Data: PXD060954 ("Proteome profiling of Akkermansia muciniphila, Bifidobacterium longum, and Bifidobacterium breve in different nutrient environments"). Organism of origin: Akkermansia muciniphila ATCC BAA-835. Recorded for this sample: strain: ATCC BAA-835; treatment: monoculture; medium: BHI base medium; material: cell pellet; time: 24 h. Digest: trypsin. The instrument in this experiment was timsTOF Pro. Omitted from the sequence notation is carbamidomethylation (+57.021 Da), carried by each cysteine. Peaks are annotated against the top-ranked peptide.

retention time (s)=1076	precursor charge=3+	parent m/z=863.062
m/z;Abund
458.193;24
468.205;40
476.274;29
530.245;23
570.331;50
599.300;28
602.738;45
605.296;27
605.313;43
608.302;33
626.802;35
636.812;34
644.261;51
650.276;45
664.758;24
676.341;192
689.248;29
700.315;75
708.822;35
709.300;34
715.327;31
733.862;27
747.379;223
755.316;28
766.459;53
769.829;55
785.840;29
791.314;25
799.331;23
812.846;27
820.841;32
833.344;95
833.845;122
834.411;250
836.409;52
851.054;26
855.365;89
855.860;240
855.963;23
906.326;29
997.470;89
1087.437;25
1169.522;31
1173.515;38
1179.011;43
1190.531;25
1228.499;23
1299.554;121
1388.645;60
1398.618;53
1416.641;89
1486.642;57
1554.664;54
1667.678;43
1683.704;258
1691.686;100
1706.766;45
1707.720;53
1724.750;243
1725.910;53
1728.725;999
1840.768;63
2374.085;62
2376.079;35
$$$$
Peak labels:
476.274,y4
602.738,b11++
605.313,y5
626.802,y12-H2O++
650.276,b12-H2O++
676.341,y6
700.315,b13-NH3++
708.822,b13++
747.379,y7
834.411,y8
997.470,y9
1179.011,y22-NH3++
1299.554,b12-H2O
1388.645,a13
1398.618,b13-H2O
1416.641,b13
1486.642,b14-NH3
1840.768,b17
2374.085,y22
Rank 1: NVSNTYDHEGSLVSSYSAAEGLMR 90%
Monoisotopic mass: 2586.1656 Da
Cleavages seen: 9 of 23
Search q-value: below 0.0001
Protein: YD repeat protein (Amuc_1143, B2UR84)
Organism: Akkermansia muciniphila
Measured neutral mass: 2586.164 Da
Stretches of unproven order: N1-V2, S3-S11, L12-V13, G21-R24